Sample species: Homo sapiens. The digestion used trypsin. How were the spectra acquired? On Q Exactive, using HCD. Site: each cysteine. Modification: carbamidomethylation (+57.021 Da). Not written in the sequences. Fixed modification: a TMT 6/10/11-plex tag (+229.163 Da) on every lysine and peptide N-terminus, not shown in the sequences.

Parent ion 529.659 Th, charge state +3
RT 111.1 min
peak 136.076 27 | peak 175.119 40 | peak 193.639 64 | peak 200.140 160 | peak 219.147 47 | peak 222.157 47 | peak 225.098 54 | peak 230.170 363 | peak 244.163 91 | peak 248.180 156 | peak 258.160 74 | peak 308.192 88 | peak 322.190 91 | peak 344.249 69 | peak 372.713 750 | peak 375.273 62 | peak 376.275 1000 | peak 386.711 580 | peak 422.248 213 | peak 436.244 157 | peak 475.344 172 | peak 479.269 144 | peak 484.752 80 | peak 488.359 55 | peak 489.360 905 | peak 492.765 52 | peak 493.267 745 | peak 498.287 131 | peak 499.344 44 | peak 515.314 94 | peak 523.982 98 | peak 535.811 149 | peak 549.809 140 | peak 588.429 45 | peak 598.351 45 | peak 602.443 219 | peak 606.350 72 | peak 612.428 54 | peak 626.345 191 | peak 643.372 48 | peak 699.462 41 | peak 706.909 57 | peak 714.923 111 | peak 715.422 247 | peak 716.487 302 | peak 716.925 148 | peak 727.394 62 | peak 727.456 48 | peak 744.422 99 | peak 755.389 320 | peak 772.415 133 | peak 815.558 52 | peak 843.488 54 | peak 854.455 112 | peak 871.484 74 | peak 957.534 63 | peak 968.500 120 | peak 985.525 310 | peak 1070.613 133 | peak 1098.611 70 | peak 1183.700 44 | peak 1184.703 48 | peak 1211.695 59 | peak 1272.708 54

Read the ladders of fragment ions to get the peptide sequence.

The precursor has m/z 529.659 and charge 3+, which gives a neutral mass of 1585.955 Da.

Beginning at water plus a proton (19.018), read the y ions from the C-terminus:
y1 376.275: +357.257 = K(+229.16)
y2 489.360: +113.085 = L/I
y3 602.443: +113.083 = L/I
y4 716.487: +114.044 = N
y5 815.558: +99.071 = V
From the last y ion to the whole peptide (MH+): 771.40 = an unassigned stretch

b-ion ladder, read starting at the N-terminus, from a single proton (1.007):
b2 515.314: +514.307 = possibly E + R, or V + W, after taking off the terminal +229.16
b3 643.372: +128.058 = Q
b4 772.415: +129.043 = E
b5 871.484: +99.069 = V
b6 985.525: +114.041 = N
b7 1098.611: +113.086 = L/I
b8 1211.695: +113.084 = L/I
Last b ion to whole peptide (MH+, less water): 357.26 = K(+229.16)

From these steps alone: [514.307 Da]QEVNLLK. I and L are not distinguished.

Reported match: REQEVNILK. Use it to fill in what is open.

514.307 Da is [TMT6plex]-RE, whose residues add up to 514.307.
The whole peptide comes to 1585.956 Da, against 1585.955 measured.

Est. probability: 99%
Explained peaks:
mz,ion
193.639,b1++
230.170,tag ion
258.160,b2++
322.190,b3++
376.275,y1
386.711,b4++
436.244,b5++
484.752,b6-NH3++
489.360,y2
493.267,b6++
498.287,b2-NH3
515.314,b2
523.982,p-NH3+++
549.809,b7++
602.443,y3
606.350,b8++
626.345,b3-NH3
643.372,b3
699.462,y4-NH3
716.487,y4
744.422,a4
755.389,b4-NH3
772.415,b4
815.558,y5
843.488,a5
854.455,b5-NH3
871.484,b5
957.534,a6
968.500,b6-NH3
985.525,b6
1070.613,a7
1098.611,b7
1183.700,a8
1184.703,a8 iso1
1211.695,b8